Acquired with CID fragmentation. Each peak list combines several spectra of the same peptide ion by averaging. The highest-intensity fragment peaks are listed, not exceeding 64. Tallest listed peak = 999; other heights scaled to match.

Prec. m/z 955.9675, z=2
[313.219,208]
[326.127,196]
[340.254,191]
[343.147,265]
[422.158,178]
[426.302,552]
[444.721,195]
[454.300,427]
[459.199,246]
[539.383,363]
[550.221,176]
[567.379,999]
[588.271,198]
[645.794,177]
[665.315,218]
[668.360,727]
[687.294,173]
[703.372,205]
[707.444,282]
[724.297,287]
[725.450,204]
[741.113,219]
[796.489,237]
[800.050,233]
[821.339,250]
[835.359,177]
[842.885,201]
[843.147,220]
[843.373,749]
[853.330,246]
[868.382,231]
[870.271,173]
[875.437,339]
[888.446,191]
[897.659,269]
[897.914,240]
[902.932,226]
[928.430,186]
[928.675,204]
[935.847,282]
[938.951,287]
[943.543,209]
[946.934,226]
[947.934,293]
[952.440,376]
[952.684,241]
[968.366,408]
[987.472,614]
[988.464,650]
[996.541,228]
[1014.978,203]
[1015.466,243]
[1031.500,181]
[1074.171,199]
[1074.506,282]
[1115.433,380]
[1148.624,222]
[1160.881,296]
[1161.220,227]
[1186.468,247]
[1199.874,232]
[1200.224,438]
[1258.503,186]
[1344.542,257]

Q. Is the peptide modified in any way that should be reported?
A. Yes. What should be reported: carbamidomethylation on C15.

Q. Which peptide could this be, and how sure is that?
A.
1. LLGGLLSAAFDESSC[Carbamidomethyl]QSR (0.99)

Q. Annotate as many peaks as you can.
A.
ion	m/z
a5+	426.302
b5+	454.300
a6+	539.383
b6+	567.379
b8-H2O+	707.444
y6+	724.297
b8+	725.450
b9+	796.489
y16++	842.885
y7+	853.330
b10+	943.543
y8+	968.366
y9+	1115.433
y10+	1186.468
y12+	1344.542

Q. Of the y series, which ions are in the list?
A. y6, y7, y8, y9, y10, y12 and y16.

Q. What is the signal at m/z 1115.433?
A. That's y9+ at m/z 1115.433, in other words the last 9 residues (FDESSCQSR), charge 1+.

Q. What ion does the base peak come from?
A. What appears at m/z 567.379 is b6+, namely the first 6 residues (LLGGLL), charge 1+.